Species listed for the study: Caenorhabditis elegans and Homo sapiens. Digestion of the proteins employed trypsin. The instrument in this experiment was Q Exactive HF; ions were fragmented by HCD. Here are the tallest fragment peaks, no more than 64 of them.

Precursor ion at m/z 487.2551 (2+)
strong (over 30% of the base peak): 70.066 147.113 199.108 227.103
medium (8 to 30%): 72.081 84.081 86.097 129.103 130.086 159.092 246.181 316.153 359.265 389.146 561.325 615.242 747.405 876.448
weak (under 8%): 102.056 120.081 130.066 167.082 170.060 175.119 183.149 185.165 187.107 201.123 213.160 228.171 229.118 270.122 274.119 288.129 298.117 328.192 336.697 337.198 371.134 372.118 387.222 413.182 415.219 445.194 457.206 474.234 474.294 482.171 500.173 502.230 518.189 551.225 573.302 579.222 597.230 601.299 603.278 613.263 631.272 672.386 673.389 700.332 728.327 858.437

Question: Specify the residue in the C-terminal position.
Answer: K = lysine.

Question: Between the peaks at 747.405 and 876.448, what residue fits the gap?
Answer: Gap: 129.043 | Match: glutamate (E) | Residue mass: 129.043

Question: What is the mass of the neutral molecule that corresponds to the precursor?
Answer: Taking the proton mass 1.00728 off the m/z and then multiplying by 2 gives 972.496 Da.

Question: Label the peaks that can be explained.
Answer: 147.113 -> y1 | 246.181 -> y2 | 359.265 -> y3 | 474.294 -> y4 | 561.325 -> y5 | 747.405 -> y6 | 876.448 -> y7 | 227.103 -> b2 | 413.182 -> b3 | 615.242 -> b5 | 728.327 -> b6 | 129.103 -> y1-H2O | 130.086 -> y1-NH3 | 228.171 -> y2-H2O | 858.437 -> y7-H2O | 597.230 -> b5-H2O | 199.108 -> a2 | 700.332 -> a6 | 185.165 -> int LV-CO | 201.123 -> int DL-CO | 213.160 -> int LV | 229.118 -> int DL | 274.119 -> int WS | 316.153 -> int SDL | 371.134 -> int WSD-H2O | 389.146 -> int WSD | 415.219 -> int SDLV | 502.230 -> int WSDL | 518.189 -> int EWSD | 70.066 -> imm(P) | 72.081 -> imm(V) | 84.081 -> imm(K-NH3) | 86.097 -> imm(L/I) | 102.056 -> imm(E) | 159.092 -> imm(W)

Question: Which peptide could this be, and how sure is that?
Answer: PEWSDLVK (prob. 99%)